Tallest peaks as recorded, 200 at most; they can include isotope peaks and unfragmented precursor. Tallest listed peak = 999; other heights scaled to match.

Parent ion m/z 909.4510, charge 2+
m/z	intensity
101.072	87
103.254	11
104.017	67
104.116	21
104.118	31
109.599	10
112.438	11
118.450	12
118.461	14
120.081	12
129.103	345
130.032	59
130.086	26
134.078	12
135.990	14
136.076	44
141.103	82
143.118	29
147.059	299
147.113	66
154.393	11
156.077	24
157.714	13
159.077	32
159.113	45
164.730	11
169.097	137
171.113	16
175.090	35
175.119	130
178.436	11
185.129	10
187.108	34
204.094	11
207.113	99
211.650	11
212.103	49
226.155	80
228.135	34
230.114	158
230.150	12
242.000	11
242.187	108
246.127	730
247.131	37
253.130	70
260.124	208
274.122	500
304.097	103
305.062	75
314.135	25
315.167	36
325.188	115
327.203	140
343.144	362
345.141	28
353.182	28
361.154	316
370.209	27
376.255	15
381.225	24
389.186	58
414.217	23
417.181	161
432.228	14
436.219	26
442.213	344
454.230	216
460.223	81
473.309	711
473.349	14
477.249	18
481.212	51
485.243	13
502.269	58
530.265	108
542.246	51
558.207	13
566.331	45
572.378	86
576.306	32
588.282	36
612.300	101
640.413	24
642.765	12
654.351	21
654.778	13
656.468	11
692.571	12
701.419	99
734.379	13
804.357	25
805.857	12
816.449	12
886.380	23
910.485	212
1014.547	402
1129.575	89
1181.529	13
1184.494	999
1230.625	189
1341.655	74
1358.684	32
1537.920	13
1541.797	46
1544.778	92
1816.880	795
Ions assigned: 147.113 [y(1)+ +K]; 376.255 [y(3)+ +TK]; 473.309 [y(4)+ +P]; 572.378 [y(5)+ +V]; 701.419 [y(6)+ +E]; 816.449 [y(7)+ +D]; 1014.547 [y(9)+ +PT]; 1129.575 [y(10)+ +D]; 1230.625 [y(11)+ +T]; 1358.684 [y(12)+ +Q]; 1544.778 [y(14)+ +SV]; 274.122 [b(2)+ +C(+71.04)V]; 361.154 [b(3)+ +S]; 460.223 [b(4)+ +V]; 588.282 [b(5)+ +Q]; 804.357 [b(7)+ +TD]; 129.103 [y(1)-H2O+]; 130.086 [y(1)-NH3+]; 1341.655 [y(12)-NH3+]; 343.144 [b(3)-H2O+]; 442.213 [b(4)-H2O+]; 147.059 [a(1)+]; 246.127 [a(2)+]; 432.228 [a(4)+]; 159.113 [int. VS-CO]; 169.097 [int. VS-H2O]; 187.108 [int. VS]; 212.103 [int. QT-H2O]; 228.135 [int. VQ]; 230.114 [int. QT]; 230.150 [int. TK]; 314.135 [int. TDP]; 315.167 [int. SVQ]; 327.203 [int. PTK]; 345.141 [int. QTD]; 542.246 [int. PTDEV]; 101.072 [imm(Q)]; 247.131 [a(2)+ isotope]
Proposed peptides:
* C(+71.04)VSVQTDPTDEVPTKK - more likely than not

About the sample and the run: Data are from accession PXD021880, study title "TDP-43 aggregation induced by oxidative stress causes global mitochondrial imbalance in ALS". The biological source of the sample is Mus musculus. Proteins were proteolysed with trypsin. For these measurements the instrument was Q Exactive HF. Fragments with a clear isotope pattern were recalculated as singly charged ions.